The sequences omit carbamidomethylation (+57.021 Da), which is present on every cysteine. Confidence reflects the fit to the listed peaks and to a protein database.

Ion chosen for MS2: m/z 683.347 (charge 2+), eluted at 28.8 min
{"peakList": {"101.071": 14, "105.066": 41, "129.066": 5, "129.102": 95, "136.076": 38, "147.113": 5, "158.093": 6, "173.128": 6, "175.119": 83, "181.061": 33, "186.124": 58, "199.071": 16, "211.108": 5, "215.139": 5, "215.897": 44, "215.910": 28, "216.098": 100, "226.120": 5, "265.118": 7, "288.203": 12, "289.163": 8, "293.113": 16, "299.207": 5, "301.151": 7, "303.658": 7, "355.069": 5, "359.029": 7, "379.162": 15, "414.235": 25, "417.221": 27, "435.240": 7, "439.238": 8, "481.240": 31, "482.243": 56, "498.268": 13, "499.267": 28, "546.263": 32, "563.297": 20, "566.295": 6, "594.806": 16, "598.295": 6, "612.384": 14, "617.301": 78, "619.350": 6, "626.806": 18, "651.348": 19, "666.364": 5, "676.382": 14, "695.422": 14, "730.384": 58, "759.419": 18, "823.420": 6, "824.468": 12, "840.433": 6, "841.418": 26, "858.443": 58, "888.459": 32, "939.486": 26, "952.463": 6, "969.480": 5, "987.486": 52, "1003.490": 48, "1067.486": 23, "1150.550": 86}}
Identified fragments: 175.119: y1 +R | 288.203: y2 +I | 435.240: y3 +M[+15.9949] | 563.297: y4 +Q | 676.382: y5 +L | 823.420: y6 +M[+15.9949] | 952.463: y7 +E | 1067.486: y8 +D | 598.295: y9 2+ +K | 626.806: y10 2+ +G | 299.207: b3 +IGK | 414.235: b4 +D | 158.093: y1-NH3 | 612.384: y5-CH4SO | 759.419: y6-CH4SO | 888.459: y7-CH4SO | 1003.490: y8-CH4SO | 566.295: y9-CH4SO 2+ | 594.806: y10-CH4SO 2+ | 651.348: parent-CH4SO 2+ | 101.071: imm. Q
Proposed sequence: IGKDEM[+15.9949]LQM[+15.9949]IR
Estimated confidence: tentative
Other possibilities: LGKDEM[+15.9949]LQM[+15.9949]IR - tentative
The I/L forms fit the peaks equally well.
Measured neutral mass: 1364.679 Da

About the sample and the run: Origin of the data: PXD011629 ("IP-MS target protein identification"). Conditions of this sample: material: SDS-PAGE gel band of immunoprecipitate; treatment: immunoprecipitation with monoclonal antibody; extract: antibody pull-down, in-gel digest. Digestion protease: trypsin. Fragmentation | HCD.